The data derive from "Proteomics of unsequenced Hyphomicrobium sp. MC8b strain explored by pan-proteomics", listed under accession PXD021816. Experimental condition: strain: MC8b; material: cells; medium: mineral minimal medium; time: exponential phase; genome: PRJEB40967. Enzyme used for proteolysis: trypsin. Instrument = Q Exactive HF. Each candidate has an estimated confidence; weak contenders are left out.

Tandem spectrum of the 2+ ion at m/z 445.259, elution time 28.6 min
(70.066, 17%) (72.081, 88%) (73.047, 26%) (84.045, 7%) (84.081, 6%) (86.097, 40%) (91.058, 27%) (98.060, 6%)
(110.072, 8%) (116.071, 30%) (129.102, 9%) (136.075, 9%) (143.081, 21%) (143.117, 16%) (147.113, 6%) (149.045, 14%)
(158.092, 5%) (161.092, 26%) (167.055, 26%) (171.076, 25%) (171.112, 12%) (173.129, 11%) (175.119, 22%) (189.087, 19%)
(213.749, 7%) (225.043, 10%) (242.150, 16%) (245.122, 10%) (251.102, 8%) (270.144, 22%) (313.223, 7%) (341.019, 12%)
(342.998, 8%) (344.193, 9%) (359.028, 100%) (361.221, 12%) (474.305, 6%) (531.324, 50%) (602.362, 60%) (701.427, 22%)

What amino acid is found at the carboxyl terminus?
Arginine, i.e. R.

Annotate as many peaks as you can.
immonium V = 72.08; immonium L/I = 86.10; VA-CO internal = 143.12; y(1)-NH3 = 158.09; a(2) = 161.09; b(2)-H2O = 171.08; VA internal = 171.11; y(1) = 175.12; b(2) = 189.09; AGI internal = 242.15; y(2)-NH3 = 245.12; b(3)-H2O = 270.14; y(3)-NH3 = 344.19; y(3) = 361.22; y(4) = 474.31; y(5) = 531.32; y(6) = 602.36; y(7) = 701.43

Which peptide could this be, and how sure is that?
- STVAGIVSR - 99%